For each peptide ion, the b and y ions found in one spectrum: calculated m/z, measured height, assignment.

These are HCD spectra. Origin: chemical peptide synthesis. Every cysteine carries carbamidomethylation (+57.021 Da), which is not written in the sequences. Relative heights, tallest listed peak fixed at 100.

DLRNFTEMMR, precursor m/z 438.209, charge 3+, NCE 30
175.119(44.97) y1
229.118(6.77) b2
306.159(22.19) y2
385.219(7.34) b3
437.200(70.21) y3
499.262(51.71) b4
542.755(16.82) y8^2
566.242(100.00) y4
646.331(30.71) b5
667.290(24.07) y5
747.378(6.43) b6

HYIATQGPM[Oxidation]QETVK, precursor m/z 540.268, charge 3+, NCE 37
147.113(39.67) y1
243.129(3.14) b4^2
246.181(12.31) y2
293.653(7.87) b5^2
301.130(100.00) b2
347.229(18.84) y3
376.186(0.93) y6^2
386.193(4.56) b7^2
414.214(62.26) b3
424.713(46.83) y7^2
434.719(1.10) b8^2
453.223(9.18) y8^2
476.271(14.14) y4
485.251(69.92) b4
586.298(24.68) b5
604.330(31.79) y5
714.357(5.41) b6
751.365(22.91) y6
771.378(12.61) b7
848.418(17.43) y7
905.440(22.68) y8
1015.467(1.35) b9

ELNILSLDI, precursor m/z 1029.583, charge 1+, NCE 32
243.134(19.09) b2
247.129(7.35) y2
357.177(100.00) b3
447.245(1.83) y4
470.261(37.30) b4
583.345(5.01) b5
670.377(5.26) b6

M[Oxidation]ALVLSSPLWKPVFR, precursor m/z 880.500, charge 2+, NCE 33
175.119(8.15) y1
219.080(51.56) b2
322.187(2.93) y2
332.164(100.00) b3
421.256(0.62) y3
431.232(39.72) b4
518.309(44.60) y4
521.813(7.59) y8^2
544.316(8.23) b5
565.329(4.53) y9^2
608.846(5.11) y10^2
631.348(1.83) b6
646.404(18.01) y5
665.388(8.89) y11^2
714.922(6.49) y12^2
718.380(1.25) b7
771.464(5.51) y13^2
806.982(1.62) y14^2
832.483(11.95) y6
928.517(0.45) b9
945.567(4.44) y7
1042.620(73.58) y8
1129.652(35.89) y9
1216.684(76.51) y10
1329.768(67.04) y11
1428.836(29.35) y12
1438.813(0.43) b13
1541.920(4.67) y13
1612.957(0.52) y14

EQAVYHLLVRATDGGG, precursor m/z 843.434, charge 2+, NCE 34
133.061(2.66) y2
190.082(2.05) y3
258.108(48.19) b2
329.146(79.20) b3
428.214(18.31) b4
477.194(4.75) y6
527.290(3.96) b9^2
548.299(24.63) y11^2
591.277(6.67) b5
629.831(13.31) y12^2
633.295(27.49) y7
679.365(6.06) y13^2
714.883(10.31) y14^2
728.336(15.92) b6
732.363(27.03) y8
748.896(7.59) b13^2
841.420(12.03) b7
845.448(81.40) y9
954.504(4.16) b8
958.532(90.92) y10
1053.573(3.89) b9
1095.591(95.41) y11
1258.654(100.00) y12
1357.722(19.21) y13
1428.759(25.27) y14

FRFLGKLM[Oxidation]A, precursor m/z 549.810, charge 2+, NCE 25
237.090(70.56) y2
304.177(13.82) b2
350.174(39.75) y3
375.227(4.55) b6^2
431.769(26.64) b7^2
451.245(2.71) b3
476.276(5.31) y8^2
478.269(5.17) y4
505.286(100.00) b8^2
535.291(17.87) y5
564.329(23.08) b4
621.351(10.13) b5
648.375(4.35) y6
749.446(61.43) b6
795.443(14.69) y7
862.530(55.22) b7

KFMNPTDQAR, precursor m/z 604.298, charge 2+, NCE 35
175.119(23.07) y1
246.156(3.01) y2
276.171(13.07) b2
344.175(4.44) y6^2
374.215(32.59) y3
401.196(1.31) y7^2
407.211(15.38) b3
489.242(3.45) y4
521.254(3.06) b4
590.289(7.06) y5
687.342(100.00) y6
801.385(45.49) y7
932.425(72.92) y8
1079.494(47.59) y9

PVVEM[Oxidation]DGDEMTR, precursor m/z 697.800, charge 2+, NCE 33
175.119(8.91) y1
197.128(100.00) b2
276.167(6.19) y2
296.197(24.98) b3
407.207(8.83) y3
425.239(12.23) b4
485.684(3.39) y8^2
536.250(25.42) y4
550.205(2.23) y9^2
572.275(3.08) b5
599.739(2.17) y10^2
649.274(0.70) y11^2
651.277(4.28) y5
687.302(3.10) b6
708.298(41.24) y6
823.325(25.63) y7
859.350(1.07) b8
970.360(24.61) y8
988.393(0.69) b9
1099.403(33.52) y9
1198.471(41.75) y10
1297.540(6.16) y11

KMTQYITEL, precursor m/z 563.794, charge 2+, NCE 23
132.102(54.20) y1
261.145(10.89) y2
362.192(43.48) y3
433.726(17.02) b7^2
489.249(48.27) b4
652.312(17.59) b5
765.396(92.14) b6
766.398(29.17) y6
866.444(77.25) b7
867.446(27.08) y7
995.487(100.00) b8

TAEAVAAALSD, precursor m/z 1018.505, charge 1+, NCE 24
173.092(0.45) b2
221.077(0.46) y2
302.135(1.61) b3
334.161(1.40) y3
373.172(7.46) b4
405.198(0.75) y4
472.240(13.79) b5
476.235(3.48) y5
543.277(24.07) b6
547.272(13.77) y6
614.314(48.14) b7
646.341(4.09) y7
685.352(100.00) b8
717.378(1.73) y8
798.436(75.83) b9
846.420(1.15) y9
885.468(26.83) b10